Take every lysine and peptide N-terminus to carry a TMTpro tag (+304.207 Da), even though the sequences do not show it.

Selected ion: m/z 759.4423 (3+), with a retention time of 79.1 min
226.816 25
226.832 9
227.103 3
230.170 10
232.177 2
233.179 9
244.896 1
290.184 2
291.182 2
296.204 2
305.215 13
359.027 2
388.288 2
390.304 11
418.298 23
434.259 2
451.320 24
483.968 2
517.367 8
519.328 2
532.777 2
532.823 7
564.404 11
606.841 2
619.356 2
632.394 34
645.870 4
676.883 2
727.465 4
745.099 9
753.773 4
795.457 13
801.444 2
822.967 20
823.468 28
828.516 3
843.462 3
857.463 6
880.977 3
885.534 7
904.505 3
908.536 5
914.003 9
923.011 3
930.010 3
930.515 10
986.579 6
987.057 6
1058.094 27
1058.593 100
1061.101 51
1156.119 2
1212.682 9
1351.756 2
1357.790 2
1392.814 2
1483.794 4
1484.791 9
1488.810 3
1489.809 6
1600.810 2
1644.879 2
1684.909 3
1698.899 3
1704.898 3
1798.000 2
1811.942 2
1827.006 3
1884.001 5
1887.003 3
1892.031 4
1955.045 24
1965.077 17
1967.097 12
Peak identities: [(632.394, "b3+"), (823.468, "y11++ isotope"), (451.320, "y1+"), (418.298, "b1+"), (822.967, "y11++"), (305.215, "tag ion"), (795.457, "b4+"), (390.304, "a1+"), (564.404, "y2+"), (1212.682, "y8+"), (517.367, "b2+"), (885.534, "y5+"), (532.823, "b6++"), (986.579, "y6+"), (908.536, "b5+"), (645.870, "b8++"), (753.773, "p-NH3+++"), (727.465, "y3+"), (930.010, "y13++"), (904.505, "b13-H2O++"), (828.516, "y4+"), (606.841, "y8++"), (1351.756, "y9-NH3+")]
Best candidate: IVDYLRPETGTYLK
Confidence in the match: 99%
Molecular formula: C93[13C]14H172N20[15N]4O29 | Theoretical neutral mass: 2275.3073 Da | Bonds covered: 12 of 13 | Protein: Uncharacterized protein (Bd2680, Q6MJT8) | Location: 1469-1482 | Precursor neutral mass: 2275.305 Da

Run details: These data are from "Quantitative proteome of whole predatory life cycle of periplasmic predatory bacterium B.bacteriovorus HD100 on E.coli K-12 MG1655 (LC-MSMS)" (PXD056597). Derived from Bdellovibrio bacteriovorus HD100. Conditions of this sample: strain: HD100 and K-12 MG1655; material: cell pellet; genotype: wild type; medium: Ca/HEPES buffer. Proteolysis: trypsin. The data come from Orbitrap Fusion Lumos.